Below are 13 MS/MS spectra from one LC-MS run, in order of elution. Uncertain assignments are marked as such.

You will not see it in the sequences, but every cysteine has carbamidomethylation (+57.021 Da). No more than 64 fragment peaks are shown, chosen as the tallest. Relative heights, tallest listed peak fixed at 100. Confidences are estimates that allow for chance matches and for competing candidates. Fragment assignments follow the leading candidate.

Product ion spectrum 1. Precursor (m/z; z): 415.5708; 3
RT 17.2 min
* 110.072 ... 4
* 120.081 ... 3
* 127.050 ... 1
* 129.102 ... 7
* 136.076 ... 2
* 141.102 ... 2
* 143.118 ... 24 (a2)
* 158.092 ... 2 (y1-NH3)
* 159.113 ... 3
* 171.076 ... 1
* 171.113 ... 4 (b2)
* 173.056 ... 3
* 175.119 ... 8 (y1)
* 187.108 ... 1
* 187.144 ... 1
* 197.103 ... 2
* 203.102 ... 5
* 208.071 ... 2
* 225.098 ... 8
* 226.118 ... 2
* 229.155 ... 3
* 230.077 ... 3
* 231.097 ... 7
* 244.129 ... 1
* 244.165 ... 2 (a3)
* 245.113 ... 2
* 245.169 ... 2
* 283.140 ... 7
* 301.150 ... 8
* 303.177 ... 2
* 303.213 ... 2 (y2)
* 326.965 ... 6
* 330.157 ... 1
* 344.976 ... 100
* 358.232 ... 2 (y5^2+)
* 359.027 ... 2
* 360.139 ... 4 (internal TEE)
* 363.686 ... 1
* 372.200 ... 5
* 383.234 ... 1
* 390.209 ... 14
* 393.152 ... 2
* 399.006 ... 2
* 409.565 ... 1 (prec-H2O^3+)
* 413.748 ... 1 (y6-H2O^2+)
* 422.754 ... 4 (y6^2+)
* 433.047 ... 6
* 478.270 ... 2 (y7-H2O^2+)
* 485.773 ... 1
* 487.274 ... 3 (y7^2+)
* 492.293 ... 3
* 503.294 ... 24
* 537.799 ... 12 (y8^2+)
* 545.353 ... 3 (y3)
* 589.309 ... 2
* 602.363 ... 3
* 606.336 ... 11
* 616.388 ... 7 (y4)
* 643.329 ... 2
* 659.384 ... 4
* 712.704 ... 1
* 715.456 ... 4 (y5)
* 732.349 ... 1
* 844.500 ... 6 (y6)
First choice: GITEEVAK[GG]KR, probability 95%

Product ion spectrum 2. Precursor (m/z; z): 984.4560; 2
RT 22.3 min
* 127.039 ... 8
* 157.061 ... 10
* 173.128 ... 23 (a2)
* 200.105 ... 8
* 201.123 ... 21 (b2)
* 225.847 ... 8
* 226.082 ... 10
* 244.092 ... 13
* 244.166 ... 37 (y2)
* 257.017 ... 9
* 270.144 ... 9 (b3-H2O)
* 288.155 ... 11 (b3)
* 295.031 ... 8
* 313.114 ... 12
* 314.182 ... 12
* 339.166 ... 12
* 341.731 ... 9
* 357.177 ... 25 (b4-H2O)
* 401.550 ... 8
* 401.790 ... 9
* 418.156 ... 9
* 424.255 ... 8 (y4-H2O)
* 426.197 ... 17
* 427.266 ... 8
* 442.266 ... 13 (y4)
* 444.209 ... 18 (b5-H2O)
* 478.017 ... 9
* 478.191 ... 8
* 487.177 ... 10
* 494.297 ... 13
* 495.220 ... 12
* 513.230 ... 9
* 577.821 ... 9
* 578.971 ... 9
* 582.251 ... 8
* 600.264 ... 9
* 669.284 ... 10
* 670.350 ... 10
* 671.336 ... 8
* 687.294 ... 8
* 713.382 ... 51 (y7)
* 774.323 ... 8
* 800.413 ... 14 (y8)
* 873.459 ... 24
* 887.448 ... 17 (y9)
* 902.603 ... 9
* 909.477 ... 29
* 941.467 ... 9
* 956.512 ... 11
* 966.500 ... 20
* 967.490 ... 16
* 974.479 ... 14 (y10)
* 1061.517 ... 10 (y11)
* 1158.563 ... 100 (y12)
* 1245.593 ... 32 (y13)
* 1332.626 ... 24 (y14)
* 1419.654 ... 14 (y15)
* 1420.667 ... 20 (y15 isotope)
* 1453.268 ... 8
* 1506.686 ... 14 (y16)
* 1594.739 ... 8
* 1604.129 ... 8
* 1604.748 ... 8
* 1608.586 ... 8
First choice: SLSSSSSSSPSSSSPSSPTPK, probability 99%

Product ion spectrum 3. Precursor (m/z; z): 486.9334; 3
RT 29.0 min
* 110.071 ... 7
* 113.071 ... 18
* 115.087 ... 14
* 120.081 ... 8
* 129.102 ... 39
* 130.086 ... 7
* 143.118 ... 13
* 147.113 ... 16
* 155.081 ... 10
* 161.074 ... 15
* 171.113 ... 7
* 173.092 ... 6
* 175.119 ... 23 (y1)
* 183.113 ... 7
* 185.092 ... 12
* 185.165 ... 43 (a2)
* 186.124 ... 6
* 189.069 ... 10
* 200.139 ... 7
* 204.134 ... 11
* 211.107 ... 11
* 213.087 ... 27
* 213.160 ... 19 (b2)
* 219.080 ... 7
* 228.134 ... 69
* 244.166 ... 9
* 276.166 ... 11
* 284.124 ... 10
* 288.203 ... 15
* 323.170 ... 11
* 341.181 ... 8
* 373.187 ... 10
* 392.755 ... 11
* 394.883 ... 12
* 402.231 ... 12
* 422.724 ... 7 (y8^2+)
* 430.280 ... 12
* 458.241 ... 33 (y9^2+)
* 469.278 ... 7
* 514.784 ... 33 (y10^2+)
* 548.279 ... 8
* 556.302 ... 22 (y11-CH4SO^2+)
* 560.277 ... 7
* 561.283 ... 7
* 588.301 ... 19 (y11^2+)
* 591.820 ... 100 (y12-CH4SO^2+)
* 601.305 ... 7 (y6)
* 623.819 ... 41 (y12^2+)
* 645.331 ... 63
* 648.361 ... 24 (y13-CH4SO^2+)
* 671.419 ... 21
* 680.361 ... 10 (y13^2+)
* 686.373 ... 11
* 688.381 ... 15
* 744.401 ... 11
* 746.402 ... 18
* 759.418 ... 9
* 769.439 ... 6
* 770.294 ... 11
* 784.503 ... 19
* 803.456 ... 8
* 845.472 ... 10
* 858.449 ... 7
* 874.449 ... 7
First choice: VLAM[Oxidation]IASRPGQSGR, probability 99%

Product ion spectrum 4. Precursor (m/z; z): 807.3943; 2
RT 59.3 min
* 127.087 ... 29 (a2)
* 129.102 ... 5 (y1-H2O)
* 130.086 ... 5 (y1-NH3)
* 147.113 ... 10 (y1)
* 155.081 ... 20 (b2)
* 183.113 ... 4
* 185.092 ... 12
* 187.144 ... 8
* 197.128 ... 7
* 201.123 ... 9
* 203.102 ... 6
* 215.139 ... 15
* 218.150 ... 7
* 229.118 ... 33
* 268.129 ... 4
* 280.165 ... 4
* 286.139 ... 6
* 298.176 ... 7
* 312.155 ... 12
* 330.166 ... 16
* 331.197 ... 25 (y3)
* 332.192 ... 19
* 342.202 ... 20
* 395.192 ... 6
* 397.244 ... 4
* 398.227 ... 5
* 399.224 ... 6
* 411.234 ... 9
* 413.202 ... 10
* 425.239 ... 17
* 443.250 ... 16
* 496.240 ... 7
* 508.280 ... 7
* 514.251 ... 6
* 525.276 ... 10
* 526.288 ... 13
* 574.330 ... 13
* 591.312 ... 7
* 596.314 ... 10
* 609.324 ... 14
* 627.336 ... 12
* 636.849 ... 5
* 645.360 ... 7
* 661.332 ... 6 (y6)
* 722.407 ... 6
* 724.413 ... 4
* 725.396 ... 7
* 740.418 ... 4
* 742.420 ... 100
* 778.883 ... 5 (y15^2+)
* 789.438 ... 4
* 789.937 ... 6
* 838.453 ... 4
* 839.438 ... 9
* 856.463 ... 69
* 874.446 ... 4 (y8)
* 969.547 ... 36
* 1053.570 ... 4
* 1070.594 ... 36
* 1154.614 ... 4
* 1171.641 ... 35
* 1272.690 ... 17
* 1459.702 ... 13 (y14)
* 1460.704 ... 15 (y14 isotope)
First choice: GPPGGTCLNVGCIPSK, probability 90%

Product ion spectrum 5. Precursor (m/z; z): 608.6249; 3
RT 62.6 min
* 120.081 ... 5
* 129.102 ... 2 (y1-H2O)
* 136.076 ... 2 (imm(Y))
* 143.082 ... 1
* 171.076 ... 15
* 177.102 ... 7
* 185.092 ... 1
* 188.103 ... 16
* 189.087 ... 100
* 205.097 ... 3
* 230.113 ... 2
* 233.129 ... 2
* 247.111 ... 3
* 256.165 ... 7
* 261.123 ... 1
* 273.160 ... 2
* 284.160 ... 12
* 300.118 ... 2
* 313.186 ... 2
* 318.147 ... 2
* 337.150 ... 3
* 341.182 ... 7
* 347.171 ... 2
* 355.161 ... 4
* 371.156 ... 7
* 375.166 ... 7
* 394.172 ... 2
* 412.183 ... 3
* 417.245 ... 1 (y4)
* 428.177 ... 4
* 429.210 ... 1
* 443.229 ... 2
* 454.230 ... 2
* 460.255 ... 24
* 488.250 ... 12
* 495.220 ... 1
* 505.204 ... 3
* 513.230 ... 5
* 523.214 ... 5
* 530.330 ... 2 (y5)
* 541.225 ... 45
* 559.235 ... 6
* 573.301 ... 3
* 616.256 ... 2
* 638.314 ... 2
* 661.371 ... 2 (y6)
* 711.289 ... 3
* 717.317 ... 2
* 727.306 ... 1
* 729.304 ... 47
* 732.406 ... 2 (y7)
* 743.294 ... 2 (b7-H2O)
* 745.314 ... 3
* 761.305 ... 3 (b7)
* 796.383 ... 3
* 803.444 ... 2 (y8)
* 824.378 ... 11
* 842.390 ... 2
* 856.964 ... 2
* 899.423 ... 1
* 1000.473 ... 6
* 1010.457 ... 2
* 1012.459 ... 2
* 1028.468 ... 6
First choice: ADRDESSPYAAMLAAQK, probability 90%

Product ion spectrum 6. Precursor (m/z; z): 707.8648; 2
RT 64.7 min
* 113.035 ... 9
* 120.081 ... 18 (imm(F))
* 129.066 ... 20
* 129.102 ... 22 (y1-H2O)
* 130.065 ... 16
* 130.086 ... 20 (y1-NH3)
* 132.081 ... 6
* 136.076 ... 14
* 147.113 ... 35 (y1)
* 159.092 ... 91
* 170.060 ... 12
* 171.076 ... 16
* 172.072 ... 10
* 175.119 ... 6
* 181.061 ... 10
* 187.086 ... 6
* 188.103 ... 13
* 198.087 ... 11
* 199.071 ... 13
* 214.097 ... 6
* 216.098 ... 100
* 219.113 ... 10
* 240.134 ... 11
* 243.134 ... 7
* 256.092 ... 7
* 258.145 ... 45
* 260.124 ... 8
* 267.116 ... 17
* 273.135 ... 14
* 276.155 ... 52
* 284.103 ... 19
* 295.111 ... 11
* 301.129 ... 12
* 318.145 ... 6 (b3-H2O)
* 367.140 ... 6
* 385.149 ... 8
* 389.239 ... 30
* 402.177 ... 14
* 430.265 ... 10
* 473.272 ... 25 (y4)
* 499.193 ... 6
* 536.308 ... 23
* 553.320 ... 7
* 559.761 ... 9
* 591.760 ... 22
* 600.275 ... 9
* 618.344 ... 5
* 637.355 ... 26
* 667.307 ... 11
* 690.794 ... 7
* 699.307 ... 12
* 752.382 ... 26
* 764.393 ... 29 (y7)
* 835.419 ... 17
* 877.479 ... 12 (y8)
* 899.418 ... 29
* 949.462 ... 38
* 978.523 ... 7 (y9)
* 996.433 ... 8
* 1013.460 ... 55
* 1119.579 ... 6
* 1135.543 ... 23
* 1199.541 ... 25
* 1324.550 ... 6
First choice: FSTTTIGSFPQTK, probability 90%
Further peaks fit a co-eluting peptide: TNWNM[Oxidation]DTFIEK, 2+, precursor 707.82. Ions: b2 216.10, y2 276.16, y3 389.24, b3 402.18, y4 536.31, y5 637.36, y6 752.38, y7 899.42, y8 1013.46, y9 1199.54

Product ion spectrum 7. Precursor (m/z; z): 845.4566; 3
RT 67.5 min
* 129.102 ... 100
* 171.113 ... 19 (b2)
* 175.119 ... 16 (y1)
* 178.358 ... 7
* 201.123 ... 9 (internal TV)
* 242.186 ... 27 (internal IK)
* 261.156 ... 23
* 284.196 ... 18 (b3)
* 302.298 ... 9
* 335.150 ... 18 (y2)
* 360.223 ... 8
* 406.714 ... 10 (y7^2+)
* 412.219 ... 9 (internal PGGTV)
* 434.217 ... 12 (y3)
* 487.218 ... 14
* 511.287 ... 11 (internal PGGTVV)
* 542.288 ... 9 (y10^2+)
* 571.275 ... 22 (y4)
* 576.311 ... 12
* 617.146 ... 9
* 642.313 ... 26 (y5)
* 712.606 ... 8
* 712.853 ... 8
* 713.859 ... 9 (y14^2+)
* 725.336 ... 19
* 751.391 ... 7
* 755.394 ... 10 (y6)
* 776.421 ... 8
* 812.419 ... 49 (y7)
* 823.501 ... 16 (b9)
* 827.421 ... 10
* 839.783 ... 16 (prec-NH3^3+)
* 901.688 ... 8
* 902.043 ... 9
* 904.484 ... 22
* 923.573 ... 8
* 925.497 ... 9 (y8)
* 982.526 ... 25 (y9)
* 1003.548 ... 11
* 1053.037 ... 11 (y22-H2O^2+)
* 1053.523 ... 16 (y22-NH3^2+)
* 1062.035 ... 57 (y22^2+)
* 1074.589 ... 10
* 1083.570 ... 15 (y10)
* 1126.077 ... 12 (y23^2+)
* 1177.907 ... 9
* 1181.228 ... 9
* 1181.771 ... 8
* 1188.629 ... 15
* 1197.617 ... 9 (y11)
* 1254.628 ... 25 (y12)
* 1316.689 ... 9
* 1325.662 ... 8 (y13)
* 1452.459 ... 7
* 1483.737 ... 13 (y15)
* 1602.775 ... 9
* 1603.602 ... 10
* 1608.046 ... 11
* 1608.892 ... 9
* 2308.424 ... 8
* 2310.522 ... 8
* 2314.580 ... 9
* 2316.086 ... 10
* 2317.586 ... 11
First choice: GLIKPGGTVVEGTAGNTGIGLAHVCR, probability 99%

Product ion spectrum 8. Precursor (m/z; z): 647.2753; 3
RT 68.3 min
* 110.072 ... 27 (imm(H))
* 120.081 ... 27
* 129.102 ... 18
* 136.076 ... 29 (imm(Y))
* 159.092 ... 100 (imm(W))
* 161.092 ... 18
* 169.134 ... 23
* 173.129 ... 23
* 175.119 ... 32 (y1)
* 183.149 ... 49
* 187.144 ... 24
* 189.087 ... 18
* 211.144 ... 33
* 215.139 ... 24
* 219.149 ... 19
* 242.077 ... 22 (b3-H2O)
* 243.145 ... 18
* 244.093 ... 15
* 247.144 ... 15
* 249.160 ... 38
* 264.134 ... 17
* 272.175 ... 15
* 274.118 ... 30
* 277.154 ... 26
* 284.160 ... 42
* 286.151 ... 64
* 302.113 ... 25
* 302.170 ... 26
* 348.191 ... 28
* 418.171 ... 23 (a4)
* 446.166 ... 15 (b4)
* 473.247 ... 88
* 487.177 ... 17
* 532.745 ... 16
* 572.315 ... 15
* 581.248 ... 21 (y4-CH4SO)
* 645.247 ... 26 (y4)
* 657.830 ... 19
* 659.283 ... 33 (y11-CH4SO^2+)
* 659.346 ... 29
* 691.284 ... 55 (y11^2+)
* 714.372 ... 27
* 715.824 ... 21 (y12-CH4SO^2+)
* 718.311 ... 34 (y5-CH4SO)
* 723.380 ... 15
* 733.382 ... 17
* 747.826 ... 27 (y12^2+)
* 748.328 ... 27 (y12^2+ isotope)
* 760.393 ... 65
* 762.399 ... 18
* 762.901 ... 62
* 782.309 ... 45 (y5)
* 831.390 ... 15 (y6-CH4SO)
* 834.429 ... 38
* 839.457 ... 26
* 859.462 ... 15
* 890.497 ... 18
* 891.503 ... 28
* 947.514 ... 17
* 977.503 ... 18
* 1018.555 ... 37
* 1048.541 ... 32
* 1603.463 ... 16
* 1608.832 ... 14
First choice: GSDWLGDQDAIHYM[Oxidation]CR, probability 90%
Further peaks fit a co-eluting peptide: YLALTGETITGR, 2+, precursor 647.86. Ions: b2 277.15, b3 348.19, y7 733.38, y8 834.43, y9 947.51, y10 1018.56

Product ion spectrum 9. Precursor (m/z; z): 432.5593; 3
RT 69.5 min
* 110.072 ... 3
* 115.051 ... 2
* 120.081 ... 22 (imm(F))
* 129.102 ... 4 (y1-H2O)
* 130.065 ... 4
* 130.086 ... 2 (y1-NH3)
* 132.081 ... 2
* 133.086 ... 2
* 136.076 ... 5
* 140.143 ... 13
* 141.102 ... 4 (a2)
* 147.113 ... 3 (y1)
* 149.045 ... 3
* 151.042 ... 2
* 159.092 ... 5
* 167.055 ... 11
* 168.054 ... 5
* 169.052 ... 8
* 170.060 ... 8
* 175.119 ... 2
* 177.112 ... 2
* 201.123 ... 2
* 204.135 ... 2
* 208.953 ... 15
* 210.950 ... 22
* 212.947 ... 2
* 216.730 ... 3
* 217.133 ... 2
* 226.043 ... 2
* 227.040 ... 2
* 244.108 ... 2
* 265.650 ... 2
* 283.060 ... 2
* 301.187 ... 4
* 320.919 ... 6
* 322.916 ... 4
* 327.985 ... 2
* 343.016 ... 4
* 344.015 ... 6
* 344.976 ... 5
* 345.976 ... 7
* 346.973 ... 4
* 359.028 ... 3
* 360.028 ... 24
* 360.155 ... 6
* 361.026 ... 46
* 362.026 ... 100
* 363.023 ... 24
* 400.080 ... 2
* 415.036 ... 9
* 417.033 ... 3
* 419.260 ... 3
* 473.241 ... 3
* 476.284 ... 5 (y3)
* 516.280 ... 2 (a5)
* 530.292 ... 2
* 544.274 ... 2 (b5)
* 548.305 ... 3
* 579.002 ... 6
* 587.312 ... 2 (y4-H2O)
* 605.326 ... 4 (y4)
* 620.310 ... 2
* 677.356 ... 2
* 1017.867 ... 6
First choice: APFDLFESK[GG]K, probability 90%

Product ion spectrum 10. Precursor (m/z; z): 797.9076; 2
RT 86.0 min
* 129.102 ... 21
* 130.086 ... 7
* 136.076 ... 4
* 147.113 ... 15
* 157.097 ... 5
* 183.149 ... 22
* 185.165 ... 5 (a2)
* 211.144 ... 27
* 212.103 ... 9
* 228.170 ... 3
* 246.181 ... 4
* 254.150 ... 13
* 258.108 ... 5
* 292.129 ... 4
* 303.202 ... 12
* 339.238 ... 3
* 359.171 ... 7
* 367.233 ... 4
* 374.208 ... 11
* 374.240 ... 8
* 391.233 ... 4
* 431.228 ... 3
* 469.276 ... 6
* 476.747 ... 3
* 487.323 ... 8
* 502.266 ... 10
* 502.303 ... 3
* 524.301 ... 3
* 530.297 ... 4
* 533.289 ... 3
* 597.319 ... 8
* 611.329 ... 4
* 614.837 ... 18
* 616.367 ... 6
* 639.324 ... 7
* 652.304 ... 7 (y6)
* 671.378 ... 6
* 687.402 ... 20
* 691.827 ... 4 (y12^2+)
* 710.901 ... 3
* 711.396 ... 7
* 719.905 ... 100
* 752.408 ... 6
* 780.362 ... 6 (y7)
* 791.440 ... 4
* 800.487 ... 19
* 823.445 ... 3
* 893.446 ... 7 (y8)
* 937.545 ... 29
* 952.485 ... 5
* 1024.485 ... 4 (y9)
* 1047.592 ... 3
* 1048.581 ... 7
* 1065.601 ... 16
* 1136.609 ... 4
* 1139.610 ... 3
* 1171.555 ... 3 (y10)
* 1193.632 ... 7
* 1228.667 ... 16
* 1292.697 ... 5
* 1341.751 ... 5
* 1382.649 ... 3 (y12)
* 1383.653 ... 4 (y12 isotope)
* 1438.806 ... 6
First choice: VIPNFMLQGGDFTR, probability 90%
Further peaks fit a co-eluting peptide: GVPLYQHLAELAGVK, 2+, precursor 797.95. Ions: y1 147.11, b2 157.10, y2 246.18, b3 254.15, y3 303.20, b4 367.23, y4 374.24, y5 487.32, b5 530.30, y6 616.37, y7 687.40, y8 800.49, y9 937.55, y10 1065.60, y11 1228.67, b12 1292.70, y12 1341.75, y13 1438.81

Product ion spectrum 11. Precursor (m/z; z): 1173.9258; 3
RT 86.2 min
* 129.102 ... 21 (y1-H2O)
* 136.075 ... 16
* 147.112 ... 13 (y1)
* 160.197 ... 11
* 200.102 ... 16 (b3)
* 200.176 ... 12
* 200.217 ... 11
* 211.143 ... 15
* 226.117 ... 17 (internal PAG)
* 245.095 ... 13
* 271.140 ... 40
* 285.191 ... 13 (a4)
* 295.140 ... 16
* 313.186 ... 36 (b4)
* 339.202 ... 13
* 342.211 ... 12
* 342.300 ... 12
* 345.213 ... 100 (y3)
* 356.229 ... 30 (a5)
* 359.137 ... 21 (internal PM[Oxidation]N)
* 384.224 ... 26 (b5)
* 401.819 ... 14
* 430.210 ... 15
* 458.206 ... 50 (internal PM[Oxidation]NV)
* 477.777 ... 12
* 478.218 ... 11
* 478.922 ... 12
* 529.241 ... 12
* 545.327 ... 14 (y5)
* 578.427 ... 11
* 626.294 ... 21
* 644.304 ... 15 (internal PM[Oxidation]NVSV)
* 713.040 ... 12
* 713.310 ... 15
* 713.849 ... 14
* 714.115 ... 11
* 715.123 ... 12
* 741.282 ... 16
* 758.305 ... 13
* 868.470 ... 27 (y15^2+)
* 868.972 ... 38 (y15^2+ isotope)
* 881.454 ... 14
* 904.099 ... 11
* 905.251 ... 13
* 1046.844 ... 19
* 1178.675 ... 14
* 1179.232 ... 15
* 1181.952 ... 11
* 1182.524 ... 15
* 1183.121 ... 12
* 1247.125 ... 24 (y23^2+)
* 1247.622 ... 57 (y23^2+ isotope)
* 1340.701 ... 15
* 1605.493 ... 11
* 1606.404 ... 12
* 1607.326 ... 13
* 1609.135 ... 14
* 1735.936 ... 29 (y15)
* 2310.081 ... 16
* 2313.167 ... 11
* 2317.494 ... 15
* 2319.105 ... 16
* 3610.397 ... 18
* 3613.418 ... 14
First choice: AGALAPM[Oxidation]NVSVPAGNTGMEPGK[GG]TSFFQALSIPTK, probability 45%; AGALAPM[Oxidation]NVSVPAGNTGMEPGKTSFFQALSIPTK[GG], probability 10%

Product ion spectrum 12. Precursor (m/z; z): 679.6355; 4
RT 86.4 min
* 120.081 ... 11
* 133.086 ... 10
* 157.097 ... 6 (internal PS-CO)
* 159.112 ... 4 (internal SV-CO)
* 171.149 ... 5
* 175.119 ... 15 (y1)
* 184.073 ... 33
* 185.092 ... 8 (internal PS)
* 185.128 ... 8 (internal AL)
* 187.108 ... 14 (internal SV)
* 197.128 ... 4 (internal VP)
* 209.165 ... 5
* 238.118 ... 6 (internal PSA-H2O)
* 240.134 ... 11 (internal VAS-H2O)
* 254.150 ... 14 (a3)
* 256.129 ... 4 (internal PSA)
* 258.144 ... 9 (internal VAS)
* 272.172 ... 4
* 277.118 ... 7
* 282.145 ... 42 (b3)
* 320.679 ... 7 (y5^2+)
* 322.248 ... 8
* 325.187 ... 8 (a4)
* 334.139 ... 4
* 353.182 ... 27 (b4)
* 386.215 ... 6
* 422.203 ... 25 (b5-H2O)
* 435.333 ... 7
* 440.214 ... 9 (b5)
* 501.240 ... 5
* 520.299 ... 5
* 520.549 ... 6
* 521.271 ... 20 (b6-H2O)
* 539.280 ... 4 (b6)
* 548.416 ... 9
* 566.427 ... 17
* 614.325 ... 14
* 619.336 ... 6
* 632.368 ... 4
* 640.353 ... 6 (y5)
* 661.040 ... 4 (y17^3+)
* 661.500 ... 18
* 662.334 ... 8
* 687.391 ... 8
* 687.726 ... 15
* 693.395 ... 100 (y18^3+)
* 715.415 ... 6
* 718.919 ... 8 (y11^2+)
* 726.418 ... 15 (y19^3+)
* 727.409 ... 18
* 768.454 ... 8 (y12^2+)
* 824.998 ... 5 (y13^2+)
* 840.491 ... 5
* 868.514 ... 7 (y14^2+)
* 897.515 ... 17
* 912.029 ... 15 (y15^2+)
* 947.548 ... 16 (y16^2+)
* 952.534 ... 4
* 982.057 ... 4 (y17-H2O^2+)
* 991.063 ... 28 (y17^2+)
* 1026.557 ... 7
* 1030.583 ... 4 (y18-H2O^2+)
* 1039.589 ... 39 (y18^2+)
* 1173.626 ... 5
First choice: [Gln->pyro-Glu]-QAVASVVPSASSLVIKALK[GG]EPPRDR, probability 50%; [Gln->pyro-Glu]-QAVASVVPSASSLVIK[GG]ALKEPPRDR, probability 50%

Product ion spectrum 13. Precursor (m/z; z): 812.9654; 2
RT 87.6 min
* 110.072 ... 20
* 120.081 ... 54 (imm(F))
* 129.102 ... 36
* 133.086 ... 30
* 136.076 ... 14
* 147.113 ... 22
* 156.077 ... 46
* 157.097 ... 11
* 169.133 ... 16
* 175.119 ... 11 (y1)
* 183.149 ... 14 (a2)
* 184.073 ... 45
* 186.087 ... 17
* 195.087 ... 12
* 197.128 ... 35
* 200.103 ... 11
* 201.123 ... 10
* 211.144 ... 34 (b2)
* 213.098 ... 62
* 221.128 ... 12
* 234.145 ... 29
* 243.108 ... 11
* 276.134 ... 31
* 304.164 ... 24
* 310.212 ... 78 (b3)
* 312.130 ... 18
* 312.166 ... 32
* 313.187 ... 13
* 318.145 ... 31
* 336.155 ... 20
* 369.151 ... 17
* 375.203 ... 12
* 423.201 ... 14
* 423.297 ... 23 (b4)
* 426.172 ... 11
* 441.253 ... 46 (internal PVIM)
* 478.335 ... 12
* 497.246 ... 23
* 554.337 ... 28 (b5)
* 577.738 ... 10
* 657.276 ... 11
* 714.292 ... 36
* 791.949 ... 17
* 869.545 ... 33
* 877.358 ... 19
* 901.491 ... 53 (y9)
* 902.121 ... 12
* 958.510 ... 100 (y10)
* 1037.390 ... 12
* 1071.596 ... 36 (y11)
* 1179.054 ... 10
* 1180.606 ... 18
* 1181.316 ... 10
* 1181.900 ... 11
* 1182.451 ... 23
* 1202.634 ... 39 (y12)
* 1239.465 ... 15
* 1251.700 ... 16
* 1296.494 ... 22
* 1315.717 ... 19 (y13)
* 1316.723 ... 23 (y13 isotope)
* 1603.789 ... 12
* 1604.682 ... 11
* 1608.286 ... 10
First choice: IPVIMIGPGTGVAPFR, probability 90%

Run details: Sample organism: Phaffia rhodozyma. Conditions of this sample: strain: CBS 6938; material: cells; time: 12 h culture; extract: K-ε-GG ubiquitin remnant peptide enrichment. The protein sample was treated with trypsin for digestion. Data were collected with HCD fragmentation on Q Exactive HF-X.